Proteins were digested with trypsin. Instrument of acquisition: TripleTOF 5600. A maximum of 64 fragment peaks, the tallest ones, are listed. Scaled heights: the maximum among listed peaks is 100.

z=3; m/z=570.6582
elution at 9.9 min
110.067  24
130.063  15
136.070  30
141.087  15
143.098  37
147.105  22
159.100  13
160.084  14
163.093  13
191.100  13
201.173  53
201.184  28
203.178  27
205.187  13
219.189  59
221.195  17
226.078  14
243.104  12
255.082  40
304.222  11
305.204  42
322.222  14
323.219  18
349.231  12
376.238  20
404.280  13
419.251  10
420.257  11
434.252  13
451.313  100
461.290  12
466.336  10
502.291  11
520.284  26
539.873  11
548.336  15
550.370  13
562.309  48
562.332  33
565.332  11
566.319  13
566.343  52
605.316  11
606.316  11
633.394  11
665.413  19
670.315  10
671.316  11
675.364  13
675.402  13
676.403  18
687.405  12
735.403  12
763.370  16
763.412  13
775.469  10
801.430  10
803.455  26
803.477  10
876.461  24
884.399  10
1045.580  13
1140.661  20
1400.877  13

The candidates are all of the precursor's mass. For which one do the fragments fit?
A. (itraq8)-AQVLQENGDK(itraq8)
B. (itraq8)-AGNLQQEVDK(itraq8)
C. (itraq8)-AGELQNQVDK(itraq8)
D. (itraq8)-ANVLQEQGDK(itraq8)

(itraq8)-AGELQNQVDK(itraq8), candidate C. Count the b and y ions that match: 2 for A, 3 for B, 6 for C and 2 for D.

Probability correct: 99%
Identified fragments:
y1: 451.31
y2: 566.34
y3: 665.41
b3: 562.31
b4: 675.40
b5: 803.46
y2-H2O: 548.34
y4-H2O: 775.47
y7-NH3 2+: 566.32